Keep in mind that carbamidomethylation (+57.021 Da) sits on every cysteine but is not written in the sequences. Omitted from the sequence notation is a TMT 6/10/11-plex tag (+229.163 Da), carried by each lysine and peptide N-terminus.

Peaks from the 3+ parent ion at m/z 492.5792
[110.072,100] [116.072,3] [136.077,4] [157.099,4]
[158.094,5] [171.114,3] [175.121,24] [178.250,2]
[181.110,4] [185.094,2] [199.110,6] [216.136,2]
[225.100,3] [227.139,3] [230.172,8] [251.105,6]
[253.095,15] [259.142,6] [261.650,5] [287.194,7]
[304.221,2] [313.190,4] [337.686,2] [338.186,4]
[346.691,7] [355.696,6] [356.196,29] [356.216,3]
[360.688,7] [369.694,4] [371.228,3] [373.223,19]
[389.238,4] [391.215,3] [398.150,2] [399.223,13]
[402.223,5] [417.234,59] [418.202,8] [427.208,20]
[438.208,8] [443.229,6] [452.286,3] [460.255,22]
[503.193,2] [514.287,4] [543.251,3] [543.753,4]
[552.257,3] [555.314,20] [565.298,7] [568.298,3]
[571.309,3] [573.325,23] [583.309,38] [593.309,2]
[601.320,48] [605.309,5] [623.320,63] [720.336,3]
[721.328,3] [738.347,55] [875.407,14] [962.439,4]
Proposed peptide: no reliable match

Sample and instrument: Sample: Desulfitobacterium hafniense DCB-2. Experimental condition: strain: DCB-2; material: cells; extract: OFF-Gel peptide fraction; fraction: 09. Enzyme used for proteolysis: trypsin. Instrument: Orbitrap Fusion Lumos; fragmentation: HCD.